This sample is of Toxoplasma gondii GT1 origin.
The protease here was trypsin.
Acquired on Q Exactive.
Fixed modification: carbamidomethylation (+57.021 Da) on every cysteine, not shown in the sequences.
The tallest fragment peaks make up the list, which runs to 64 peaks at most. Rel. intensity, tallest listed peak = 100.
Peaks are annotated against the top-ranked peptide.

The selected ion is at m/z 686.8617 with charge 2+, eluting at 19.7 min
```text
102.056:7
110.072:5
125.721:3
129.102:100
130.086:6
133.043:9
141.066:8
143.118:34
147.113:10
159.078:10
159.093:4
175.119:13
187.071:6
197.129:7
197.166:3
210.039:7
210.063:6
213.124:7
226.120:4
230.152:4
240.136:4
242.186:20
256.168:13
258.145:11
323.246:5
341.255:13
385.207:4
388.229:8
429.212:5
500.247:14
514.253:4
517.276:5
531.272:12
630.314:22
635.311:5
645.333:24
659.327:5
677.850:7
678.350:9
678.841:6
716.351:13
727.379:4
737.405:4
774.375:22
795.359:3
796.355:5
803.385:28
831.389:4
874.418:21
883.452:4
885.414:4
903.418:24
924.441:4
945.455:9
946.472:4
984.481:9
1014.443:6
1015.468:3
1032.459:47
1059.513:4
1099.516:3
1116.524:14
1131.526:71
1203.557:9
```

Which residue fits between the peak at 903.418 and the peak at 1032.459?
The gap comes to 129.041. The residue that fits is glutamate (E), residue mass 129.043.

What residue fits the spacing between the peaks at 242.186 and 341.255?
Gap 99.069: valine (V), residue mass 99.068.

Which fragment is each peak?
y1 +R	175.12
y4 +AAA	388.23
y5 +E	517.28
y7 +GA	645.33
y8 +E	774.38
y9 +E	903.42
y10 +E	1032.46
y11 +V	1131.53
y12^2 +K	630.31
b2 +IK	242.19
b3 +V	341.26
y5-17	500.25
y9-18	885.41
y10-18	1014.44
b3-18	323.25
prec-18^2	677.85
prec-17^2	678.35
int EG-28	159.08
int EG	187.07
immonium E	102.06

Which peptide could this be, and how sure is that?
IKVEEEGAEAAAR
How sure: 0.99

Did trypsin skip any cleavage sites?
Missed sites: 1, after K2.

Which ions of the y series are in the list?
y1, y4, y5, y7, y8, y9, y10, y11 and y12.

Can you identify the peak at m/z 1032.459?
The m/z 1032.459 peak is y10, meaning the last 10 residues (EEEGAEAAAR), charge 1+.

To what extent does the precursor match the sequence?
Against the calculated m/z of 686.8570, the error is +6.9 ppm.